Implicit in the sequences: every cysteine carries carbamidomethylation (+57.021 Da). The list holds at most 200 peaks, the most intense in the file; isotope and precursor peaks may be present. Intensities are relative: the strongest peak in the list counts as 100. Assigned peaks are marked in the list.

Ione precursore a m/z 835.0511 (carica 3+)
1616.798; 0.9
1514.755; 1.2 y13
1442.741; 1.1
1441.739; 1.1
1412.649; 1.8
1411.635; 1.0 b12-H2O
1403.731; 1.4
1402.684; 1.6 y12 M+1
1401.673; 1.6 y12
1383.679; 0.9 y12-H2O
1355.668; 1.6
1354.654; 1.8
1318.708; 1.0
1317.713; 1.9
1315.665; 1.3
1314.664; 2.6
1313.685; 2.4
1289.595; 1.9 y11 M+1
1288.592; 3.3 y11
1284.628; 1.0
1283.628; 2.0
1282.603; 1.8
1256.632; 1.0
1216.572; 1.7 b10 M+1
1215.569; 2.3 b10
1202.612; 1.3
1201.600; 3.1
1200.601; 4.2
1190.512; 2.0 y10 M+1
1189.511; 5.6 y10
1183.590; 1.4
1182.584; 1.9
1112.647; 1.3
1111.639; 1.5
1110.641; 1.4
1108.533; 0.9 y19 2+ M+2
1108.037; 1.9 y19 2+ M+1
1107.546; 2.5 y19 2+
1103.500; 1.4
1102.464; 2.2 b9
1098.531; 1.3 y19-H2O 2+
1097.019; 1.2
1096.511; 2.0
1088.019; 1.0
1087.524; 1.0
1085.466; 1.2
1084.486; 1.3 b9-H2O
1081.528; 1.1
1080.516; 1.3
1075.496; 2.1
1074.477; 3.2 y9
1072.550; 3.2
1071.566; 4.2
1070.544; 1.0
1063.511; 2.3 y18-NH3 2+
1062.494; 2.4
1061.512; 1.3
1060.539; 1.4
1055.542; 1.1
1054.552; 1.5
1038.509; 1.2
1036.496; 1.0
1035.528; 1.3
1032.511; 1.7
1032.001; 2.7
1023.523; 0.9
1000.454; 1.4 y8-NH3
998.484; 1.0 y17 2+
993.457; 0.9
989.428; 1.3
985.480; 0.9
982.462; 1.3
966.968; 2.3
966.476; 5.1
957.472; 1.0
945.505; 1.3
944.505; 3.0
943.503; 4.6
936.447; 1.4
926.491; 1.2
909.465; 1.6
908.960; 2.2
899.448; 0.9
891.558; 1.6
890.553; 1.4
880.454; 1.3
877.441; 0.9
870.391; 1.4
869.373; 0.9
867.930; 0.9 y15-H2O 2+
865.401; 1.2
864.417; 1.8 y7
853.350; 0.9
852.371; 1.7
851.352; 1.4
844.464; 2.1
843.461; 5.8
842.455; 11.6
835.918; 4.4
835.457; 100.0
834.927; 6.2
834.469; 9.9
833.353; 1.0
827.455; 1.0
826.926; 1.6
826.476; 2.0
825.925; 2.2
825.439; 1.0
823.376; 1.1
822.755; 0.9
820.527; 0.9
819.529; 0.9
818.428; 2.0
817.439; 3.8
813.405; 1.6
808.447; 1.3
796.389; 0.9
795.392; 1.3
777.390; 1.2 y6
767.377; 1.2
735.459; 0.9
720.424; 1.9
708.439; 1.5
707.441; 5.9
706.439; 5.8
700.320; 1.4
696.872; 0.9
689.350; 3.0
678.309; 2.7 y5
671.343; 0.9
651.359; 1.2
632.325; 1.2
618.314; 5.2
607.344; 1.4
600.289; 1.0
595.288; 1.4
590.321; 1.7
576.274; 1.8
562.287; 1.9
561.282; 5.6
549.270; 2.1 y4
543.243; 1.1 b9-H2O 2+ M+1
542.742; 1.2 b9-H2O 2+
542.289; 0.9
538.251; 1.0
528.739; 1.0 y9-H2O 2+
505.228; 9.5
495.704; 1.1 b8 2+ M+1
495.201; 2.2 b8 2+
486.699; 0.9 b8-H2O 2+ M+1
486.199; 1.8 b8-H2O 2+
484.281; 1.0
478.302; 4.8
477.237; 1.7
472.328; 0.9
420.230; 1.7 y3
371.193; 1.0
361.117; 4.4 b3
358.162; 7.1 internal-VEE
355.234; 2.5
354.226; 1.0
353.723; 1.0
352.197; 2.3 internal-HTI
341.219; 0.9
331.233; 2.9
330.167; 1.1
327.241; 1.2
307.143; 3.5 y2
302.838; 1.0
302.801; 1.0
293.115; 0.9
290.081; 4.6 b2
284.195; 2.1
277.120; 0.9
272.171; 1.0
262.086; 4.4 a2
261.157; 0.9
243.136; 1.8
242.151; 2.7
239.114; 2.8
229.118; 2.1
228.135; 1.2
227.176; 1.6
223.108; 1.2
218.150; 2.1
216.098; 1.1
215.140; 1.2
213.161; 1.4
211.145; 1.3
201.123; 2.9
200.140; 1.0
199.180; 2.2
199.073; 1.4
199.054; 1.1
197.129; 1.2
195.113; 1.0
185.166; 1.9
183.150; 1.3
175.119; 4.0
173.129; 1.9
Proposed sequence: CEAFGWHTIIVDGH[Oxidation]SVEELCK - 0.75
Observed mass: 2502.131 Da

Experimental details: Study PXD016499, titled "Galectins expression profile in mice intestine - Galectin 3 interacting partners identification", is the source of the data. The sample analysed here came from Mus musculus. Recorded for this sample: strain: C57BL/6; material: jejunum enterocytes. The enzyme used for digestion was trypsin. Fragmentation was carried out by HCD.